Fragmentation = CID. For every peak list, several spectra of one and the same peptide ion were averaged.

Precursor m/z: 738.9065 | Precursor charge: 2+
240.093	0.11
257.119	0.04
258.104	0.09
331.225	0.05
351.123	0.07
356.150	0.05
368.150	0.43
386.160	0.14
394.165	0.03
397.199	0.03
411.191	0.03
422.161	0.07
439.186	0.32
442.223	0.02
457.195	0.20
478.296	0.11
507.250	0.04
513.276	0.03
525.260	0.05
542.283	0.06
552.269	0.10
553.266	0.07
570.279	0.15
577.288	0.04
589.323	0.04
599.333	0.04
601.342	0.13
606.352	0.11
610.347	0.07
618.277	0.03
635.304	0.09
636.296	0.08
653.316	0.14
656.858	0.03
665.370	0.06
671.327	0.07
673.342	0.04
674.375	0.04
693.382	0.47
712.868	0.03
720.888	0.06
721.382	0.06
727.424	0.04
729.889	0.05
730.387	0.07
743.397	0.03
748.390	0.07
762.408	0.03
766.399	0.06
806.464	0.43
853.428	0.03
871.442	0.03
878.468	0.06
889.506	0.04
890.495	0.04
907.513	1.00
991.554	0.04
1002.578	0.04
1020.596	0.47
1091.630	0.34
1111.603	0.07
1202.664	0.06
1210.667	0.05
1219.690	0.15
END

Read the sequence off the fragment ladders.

The precursor, m/z 738.9065 with charge state 2+, has neutral mass 1475.798 Da.

y ladder as read from the C-terminus, with water plus a proton (19.018) as the base:
y? 331.225: +312.207 = a gap consistent with R + R
y? 478.296: +147.071 = F
y? 606.352: +128.056 = Q
y? 693.382: +87.030 = S
y? 806.464: +113.082 = L/I
y? 907.513: +101.049 = T
y? 1020.596: +113.083 = L/I
y? 1091.630: +71.034 = A
y? 1219.690: +128.060 = Q
Gap between the last y ion and the whole peptide (MH+): 257.12 = maybe A + W, or E + Q; order not shown

b series, read from the N-terminus, beginning at a proton (1.007):
b2 258.104: +257.097 = maybe A + W, or E + Q; order not shown
b3 386.160: +128.056 = Q
b4 457.195: +71.035 = A
b5 570.279: +113.084 = L/I
b6 671.327: +101.048 = T
b8 871.442: +200.115 = maybe L/I + S, or T + V; order not shown

So far the sequence reads <257.097>QALTLSQF<312.207>, with masses in place of the unread parts. I and L are not distinguished.

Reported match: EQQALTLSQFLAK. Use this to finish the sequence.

The gap of 257.097 is EQ, calculated 257.101.
The gap of 312.207 is LAK, calculated 312.216.
Total: 1475.798 Da calculated, 1475.798 Da from the precursor.

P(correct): 99%
Fragment ions: 240.093 [b2-H2O] | 257.119 [QQ internal] | 258.104 [b2] | 331.225 [y3] | 368.150 [b3-H2O] | 386.160 [b3] | 439.186 [b4-H2O] | 457.195 [b4] | 478.296 [y4] | 542.283 [a5] | 552.269 [b5-H2O] | 553.266 [b5-H2O iso1] | 570.279 [b5] | 589.323 [y5-NH3] | 601.342 [y11-H2O++] | 606.352 [y5] | 610.347 [y11++] | 653.316 [b6-H2O] | 665.370 [y12-H2O++] | 671.327 [b6] | 674.375 [y12++] | 693.382 [y6] | 729.889 [parent-H2O++] | 730.387 [parent-NH3++] | 766.399 [b7-H2O] | 806.464 [y7] | 853.428 [b8-H2O] | 871.442 [b8] | 889.506 [y8-H2O] | 890.495 [y8-NH3] | 907.513 [y8] | 1002.578 [y9-H2O] | 1020.596 [y9] | 1091.630 [y10] | 1202.664 [y11-NH3] | 1219.690 [y11]